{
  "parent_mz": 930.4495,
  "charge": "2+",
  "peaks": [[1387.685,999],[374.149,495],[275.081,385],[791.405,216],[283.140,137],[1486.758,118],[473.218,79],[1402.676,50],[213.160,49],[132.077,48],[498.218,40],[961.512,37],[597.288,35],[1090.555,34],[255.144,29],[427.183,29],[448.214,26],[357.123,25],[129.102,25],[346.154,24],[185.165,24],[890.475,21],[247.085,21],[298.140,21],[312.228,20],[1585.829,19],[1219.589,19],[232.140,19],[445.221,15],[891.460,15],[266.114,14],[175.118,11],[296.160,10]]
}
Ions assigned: y1 = 175.118, y2 = 232.140, y4 = 448.214, y7 = 791.405, y8 = 890.475, y9 = 961.512, y10 = 1090.555, y11 = 1219.589, y13 = 1387.685, y14 = 1486.758, y15 = 1585.829, b2 = 275.081, b3 = 374.149, b4 = 473.218, b3-NH3 = 357.123, a2 = 247.085, a3 = 346.154, a4 = 445.221, internal-PAE = 298.140, internal-PAEE = 427.183, internal-PAEEA = 498.218, internal-PAEEAV = 597.288
Candidates, best first:
1. NC[+57.0215]VVPAEEAVPFVSEGR | 0.99
Mods: carbamidomethylation on C2; Theoretical neutral mass: 1858.8883 Da; Intensity explained: 86%; Bonds covered: 11 of 16; Source protein: Putative PUA domain protein (NVIE_018290, A0A060HHK2); Species: Nitrososphaera viennensis; Precursor neutral mass: 1858.884 Da; Order not fixed by the main ion series: N1-C2, P5-A6, P11-V13, S14-E15

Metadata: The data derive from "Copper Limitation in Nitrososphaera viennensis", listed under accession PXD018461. Material from Nitrososphaera viennensis EN76 was analysed. Sample details: strain: EN76; material: cells; treatment: copper limitation (TETA chelator); time: 13 days; extract: TRIzol protein extract. The digest was prepared with trypsin. Instrument for these spectra: Q Exactive Plus. Fragment peaks have been charge-reduced to 1+ wherever their charge could be determined.